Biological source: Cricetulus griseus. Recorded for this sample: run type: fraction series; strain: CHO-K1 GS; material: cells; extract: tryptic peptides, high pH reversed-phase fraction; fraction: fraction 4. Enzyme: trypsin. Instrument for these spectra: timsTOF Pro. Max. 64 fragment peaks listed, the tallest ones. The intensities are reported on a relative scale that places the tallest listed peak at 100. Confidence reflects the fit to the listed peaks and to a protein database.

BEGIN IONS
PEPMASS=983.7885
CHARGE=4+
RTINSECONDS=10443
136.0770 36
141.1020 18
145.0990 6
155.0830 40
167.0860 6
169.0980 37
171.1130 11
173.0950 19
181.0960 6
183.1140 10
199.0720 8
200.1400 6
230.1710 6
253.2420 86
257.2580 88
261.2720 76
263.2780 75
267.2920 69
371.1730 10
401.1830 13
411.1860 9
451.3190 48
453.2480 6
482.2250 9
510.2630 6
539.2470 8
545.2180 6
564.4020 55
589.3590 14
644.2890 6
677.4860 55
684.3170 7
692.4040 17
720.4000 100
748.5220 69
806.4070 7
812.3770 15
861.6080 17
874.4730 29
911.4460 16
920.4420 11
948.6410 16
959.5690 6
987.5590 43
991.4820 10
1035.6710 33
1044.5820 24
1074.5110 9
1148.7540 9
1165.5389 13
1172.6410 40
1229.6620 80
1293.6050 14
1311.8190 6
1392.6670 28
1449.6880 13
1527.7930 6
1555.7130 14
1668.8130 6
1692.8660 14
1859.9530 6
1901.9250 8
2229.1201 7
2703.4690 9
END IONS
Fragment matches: immonium Y at 136.0770, AP-CO internal at 141.1020, PG internal at 155.0830, AP internal at 169.0980, GL internal at 171.1130, PPTD internal at 411.1860, y_1 at 451.3190, PGLGQ internal at 453.2480, PPTDA internal at 482.2250, PGLGQG internal at 510.2630, y_2 at 564.4020, b_4 at 589.3590, y_3 at 677.4860, a_5 at 692.4040, b_5 at 720.4000, y_4 at 748.5220, y_5 at 861.6080, b_7 at 874.4730, y_6 at 948.6410, a_8 at 959.5690, b_8 at 987.5590, y_7 at 1035.6710, b_9 at 1044.5820, y_8 at 1148.7540, b_10 at 1172.6410, b_11 at 1229.6620, y_9 at 1311.8190, b_16-H2O at 1692.8660, y_23 at 2703.4690
Suggested sequence: (+304.21)-LGGGMPGLGQGPPTDAPAVDTAEQVYISSLALLK(+304.21), fairly confident
Mods: a TMTpro tag on the N-terminus and a TMTpro tag on K34
Molecular formula: C163[13C]14H289N39[15N]4O54S
Protein's organism: Cricetulus griseus
Residues the ladder does not order: L1-G4, P6-G7, P12-V25